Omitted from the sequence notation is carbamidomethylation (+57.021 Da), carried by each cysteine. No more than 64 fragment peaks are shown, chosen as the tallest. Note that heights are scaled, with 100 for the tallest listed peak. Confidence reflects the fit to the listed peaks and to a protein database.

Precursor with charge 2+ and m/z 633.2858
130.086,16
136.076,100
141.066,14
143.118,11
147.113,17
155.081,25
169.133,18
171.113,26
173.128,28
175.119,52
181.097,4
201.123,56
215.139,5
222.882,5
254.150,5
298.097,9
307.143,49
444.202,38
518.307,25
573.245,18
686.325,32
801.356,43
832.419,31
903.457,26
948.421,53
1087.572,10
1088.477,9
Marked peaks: 147.113 (y1 +K), 307.143 (y2 +C), 444.202 (y3 +H), 573.245 (y4 +Q[+0.9840]), 686.325 (y5 +I), 801.356 (y6 +N[+0.9840]), 948.421 (y7 +F), 171.113 (b2 +LG), 130.086 (y1-17), 1088.477 (y9-64), 254.150 (b3-64), 143.118 (a2), 298.097 (HC internal)
Proposed sequence: LGM[+15.9949]FN[+0.9840]IQ[+0.9840]HCK
Chance of being right: 0.99
Modified residues: oxidation on M3, deamidation on N5 and deamidation on Q7
Elemental formula: C54H84N14O17S2
Theoretical neutral mass: 1264.5580 Da
Cleavages seen: 8 of 9
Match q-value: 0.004
From protein: Alpha-1-antitrypsin (SERPINA1, P01009)
Position in protein: 248-257
Taxon: Homo sapiens
Precursor neutral mass: 1264.557 Da

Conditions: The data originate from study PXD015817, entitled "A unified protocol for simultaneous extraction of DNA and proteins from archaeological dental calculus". Organism(s): Homo sapiens. Recorded for this sample: material: archaeological dental calculus. Digestion of the proteins employed trypsin. Which instrument? Q Exactive.